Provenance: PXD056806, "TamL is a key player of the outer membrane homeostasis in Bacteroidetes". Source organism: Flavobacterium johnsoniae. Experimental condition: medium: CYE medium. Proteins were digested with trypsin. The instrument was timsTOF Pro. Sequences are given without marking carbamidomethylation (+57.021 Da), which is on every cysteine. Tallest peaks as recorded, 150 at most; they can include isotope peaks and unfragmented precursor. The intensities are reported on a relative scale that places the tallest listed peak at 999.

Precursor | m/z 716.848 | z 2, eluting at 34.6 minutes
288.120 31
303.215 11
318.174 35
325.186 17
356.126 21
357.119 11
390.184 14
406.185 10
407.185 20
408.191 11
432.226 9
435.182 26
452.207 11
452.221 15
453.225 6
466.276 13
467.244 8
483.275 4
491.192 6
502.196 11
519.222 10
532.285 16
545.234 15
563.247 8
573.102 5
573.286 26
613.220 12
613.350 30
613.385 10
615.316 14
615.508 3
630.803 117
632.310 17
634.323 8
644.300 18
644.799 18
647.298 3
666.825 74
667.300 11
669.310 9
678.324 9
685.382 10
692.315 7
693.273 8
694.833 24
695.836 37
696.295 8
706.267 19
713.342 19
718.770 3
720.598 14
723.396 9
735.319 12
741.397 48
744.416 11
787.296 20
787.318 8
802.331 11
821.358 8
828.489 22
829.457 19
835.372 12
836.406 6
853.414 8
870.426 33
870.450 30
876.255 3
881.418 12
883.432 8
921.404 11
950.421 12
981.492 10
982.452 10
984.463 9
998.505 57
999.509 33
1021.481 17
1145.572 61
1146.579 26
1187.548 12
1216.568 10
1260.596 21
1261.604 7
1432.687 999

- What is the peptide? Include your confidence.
  * TADFQEQFYRK - 99%

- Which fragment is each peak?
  [(288.120, "b3"), (303.215, "y2"), (435.182, "b4"), (466.276, "y3"), (545.234, "b5-18"), (563.247, "b5"), (573.286, "y8^2"), (613.350, "y4"), (630.803, "y9^2"), (741.397, "y5"), (802.331, "b7-18"), (853.414, "y6-17"), (870.450, "y6"), (981.492, "y7-17"), (998.505, "y7"), (999.509, "y7 13C"), (1145.572, "y8"), (1146.579, "y8 13C"), (1260.596, "y9"), (1261.604, "y9 13C"), (1432.687, "precursor")]

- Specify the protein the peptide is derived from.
  Kdo domain containing protein (SAMN05444388_105263, A0A1M5P7I4), residues 233 to 243.

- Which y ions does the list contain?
  y2, y3, y4, y5, y6, y7, y8 and y9.

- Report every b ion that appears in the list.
  b3, b4 and b5.